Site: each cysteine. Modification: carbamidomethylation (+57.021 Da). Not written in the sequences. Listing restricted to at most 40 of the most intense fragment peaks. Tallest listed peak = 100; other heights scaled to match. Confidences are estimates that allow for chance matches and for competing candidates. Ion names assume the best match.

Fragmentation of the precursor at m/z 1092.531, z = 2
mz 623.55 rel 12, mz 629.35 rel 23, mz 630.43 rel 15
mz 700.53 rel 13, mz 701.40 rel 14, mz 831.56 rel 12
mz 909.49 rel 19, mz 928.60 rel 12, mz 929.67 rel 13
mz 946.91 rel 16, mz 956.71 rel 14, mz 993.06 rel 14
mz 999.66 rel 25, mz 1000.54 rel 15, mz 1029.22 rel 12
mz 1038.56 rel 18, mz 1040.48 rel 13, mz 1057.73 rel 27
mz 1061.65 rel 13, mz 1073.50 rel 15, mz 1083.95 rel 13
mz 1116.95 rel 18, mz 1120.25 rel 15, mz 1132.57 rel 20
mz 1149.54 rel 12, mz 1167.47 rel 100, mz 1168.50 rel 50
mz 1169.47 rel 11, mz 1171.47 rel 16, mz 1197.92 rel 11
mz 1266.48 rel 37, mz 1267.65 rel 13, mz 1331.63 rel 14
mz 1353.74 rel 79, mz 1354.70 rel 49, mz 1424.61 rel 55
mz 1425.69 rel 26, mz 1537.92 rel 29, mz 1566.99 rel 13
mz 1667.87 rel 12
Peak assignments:
909.49 y7
1038.56 y8
1167.47 y9
1266.48 y10
1353.74 y11
1424.61 y12
1537.92 y13
831.56 b8
1566.99 b14
1149.54 y9-H2O
629.35 b6-H2O
999.66 b10-H2O
1667.87 a15
1000.54 b10-H2O isotope
1168.50 y9 isotope
1267.65 y10 isotope
1354.70 y11 isotope
1425.69 y12 isotope
Peptide candidates:
1. ISLGFEIASVEECMETLQK, probability 0.90
Modified residues: only the fixed ones | Monoisotopic mass: 2183.0490 Da | Matched intensity: 65% | Neutral mass: 2183.047 Da

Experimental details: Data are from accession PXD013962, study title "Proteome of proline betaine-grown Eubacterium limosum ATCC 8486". Origin (species): Eubacterium limosum. Sample details: strain: ATCC 8486; material: cells; medium: defined medium with 50 mM proline betaine; treatment: growth substrate proline betaine. Protein digestion was performed with trypsin. The peptides were measured on Orbitrap Fusion. Fragments were measured at unit resolution, so match them within 0.5 m/z.